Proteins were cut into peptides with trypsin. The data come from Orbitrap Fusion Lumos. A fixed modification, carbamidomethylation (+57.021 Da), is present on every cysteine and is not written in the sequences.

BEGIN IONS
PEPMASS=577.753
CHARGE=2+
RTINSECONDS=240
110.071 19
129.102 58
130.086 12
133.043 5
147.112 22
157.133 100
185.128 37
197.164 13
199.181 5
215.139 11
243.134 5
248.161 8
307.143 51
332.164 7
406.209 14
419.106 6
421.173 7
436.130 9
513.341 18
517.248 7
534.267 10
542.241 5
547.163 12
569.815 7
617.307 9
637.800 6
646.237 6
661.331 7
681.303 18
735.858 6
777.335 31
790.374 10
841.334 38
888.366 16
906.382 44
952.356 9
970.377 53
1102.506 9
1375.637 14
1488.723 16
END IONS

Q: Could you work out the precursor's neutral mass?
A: The calculation (m/z − 1.00728) × 2 returns 1153.491 Da.

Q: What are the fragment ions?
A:
| m/z | ion |
|---|---|
| 147.112 | y1 |
| 307.143 | y2 |
| 406.209 | y3 |
| 534.267 | y4 |
| 681.303 | y5 |
| 841.334 | y6 |
| 421.173 | y6^2 |
| 970.377 | y7 |
| 542.241 | y8^2 |
| 185.128 | b2 |
| 129.102 | y1-18 |
| 130.086 | y1-17 |
| 517.248 | y4-17 |
| 617.307 | y5-64 |
| 777.335 | y6-64 |
| 906.382 | y7-64 |
| 952.356 | y7-18 |
| 157.133 | a2 |
| 215.139 | internal LE-28 |
| 243.134 | internal LE |
| 436.130 | internal CM(ox)Q |
| 133.043 | immonium C(cam) |

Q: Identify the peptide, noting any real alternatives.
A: ALECM(ox)QVCK (0.99)